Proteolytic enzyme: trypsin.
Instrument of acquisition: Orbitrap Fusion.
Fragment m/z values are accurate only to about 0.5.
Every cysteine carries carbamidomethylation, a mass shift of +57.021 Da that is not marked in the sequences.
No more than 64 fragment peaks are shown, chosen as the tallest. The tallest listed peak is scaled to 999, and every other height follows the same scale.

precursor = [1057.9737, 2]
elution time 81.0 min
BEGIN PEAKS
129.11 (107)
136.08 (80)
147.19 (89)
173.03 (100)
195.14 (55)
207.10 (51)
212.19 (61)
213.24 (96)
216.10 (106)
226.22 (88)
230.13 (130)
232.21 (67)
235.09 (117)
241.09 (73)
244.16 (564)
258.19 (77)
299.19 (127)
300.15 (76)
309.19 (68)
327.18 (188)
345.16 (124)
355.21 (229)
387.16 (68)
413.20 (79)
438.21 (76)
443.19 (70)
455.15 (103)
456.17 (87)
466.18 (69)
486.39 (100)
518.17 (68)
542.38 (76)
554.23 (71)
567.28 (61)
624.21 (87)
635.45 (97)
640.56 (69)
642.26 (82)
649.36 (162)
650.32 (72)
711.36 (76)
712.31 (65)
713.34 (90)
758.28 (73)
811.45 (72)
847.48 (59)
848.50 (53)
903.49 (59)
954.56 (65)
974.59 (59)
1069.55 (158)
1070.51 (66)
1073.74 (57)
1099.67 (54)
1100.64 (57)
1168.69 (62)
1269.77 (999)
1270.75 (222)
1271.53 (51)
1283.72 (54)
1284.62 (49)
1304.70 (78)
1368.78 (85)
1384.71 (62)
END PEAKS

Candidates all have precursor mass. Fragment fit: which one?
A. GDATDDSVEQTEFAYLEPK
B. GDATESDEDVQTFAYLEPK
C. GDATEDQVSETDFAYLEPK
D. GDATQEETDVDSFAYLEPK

D fits best.

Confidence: 99%
Fragment assignments: y1-H2O (129.11), imm Y (136.08), y1 (147.19), b2 (173.03), a3 (216.10), y2-H2O (226.22), y2 or b3 (244.16), b4-H2O (327.18), b4 (345.16), y3-H2O (355.21), b5-H2O (455.15), y4 (486.39), y11^2 (642.26), y5 (649.36), y5 13C (650.32), b7-H2O (713.34), y8 (954.56), y9 (1069.55), y9 13C (1070.51), y10 (1168.69), y11 (1283.72), y11 13C (1284.62), y12 (1384.71)